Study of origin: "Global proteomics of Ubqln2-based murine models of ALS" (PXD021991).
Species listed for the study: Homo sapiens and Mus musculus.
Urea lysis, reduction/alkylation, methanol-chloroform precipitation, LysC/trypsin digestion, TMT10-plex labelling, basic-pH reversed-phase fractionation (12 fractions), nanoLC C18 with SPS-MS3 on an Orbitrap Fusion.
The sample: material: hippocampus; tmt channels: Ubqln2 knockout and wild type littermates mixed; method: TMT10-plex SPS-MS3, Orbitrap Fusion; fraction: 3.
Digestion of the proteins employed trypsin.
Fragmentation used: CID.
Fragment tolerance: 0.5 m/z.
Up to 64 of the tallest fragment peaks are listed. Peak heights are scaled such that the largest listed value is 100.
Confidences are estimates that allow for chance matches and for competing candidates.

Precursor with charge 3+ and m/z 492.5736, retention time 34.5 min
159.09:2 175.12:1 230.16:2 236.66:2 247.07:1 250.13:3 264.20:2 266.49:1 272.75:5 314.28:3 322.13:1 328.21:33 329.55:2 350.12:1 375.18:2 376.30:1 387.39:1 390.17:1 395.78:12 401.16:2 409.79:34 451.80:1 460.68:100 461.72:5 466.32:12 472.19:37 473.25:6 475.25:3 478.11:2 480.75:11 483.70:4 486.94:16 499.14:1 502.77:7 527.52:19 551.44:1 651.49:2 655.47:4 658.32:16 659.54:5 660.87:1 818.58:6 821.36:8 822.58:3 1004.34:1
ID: (tmt)-C(cam)HQYWPAER
Match probability: 99%
Not ruled out: none in contention
Mods: a TMT 6/10/11-plex tag on the N-terminus and carbamidomethylation on C1
Formula: C63[13C]4H95N18[15N]O17S
Monoisotopic mass: 1474.6979 Da
Precursor mass error: +0.8 ppm
Matched intensity: 55%
Precursor neutral mass: 1474.699 Da
Assignments:
  159.09 immonium W
  236.66 y(4) 2+
  264.20 b(2) 2+
  328.21 b(3) 2+
  409.79 b(4) 2+
  466.32 y(7)-H2O 2+
  472.19 y(4)
  473.25 y(4) M+1
  475.25 y(7) 2+
  486.94 prec-H2O 3+
  502.77 b(5) 2+
  527.52 b(2)
  651.49 b(8) 2+
  655.47 b(3)
  658.32 y(5)
  818.58 b(4)
  821.36 y(6)